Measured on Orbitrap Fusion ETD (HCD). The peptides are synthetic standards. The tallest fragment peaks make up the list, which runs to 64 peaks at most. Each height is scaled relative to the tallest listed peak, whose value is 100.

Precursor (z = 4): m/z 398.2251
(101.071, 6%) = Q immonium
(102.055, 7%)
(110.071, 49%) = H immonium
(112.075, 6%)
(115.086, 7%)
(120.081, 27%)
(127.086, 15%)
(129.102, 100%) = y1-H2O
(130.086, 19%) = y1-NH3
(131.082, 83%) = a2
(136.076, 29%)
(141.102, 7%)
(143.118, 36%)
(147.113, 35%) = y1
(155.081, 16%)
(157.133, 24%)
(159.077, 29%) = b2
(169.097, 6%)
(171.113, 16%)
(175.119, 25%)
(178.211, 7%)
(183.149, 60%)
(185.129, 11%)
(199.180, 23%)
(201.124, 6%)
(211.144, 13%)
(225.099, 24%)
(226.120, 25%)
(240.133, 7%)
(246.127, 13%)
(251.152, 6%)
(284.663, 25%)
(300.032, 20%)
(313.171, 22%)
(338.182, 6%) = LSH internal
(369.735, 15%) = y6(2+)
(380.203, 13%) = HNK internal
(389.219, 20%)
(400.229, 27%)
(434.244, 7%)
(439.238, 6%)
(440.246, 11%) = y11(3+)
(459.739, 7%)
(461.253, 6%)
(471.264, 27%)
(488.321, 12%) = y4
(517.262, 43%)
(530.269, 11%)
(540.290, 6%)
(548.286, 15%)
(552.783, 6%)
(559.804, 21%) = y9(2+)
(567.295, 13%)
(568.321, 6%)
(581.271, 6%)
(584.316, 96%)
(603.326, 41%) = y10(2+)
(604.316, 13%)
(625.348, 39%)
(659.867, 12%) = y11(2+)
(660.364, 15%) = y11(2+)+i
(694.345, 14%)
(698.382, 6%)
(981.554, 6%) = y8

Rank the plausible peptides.
SALLSHQDIHNKVK
ID confidence: very high
Lower-ranked matches: -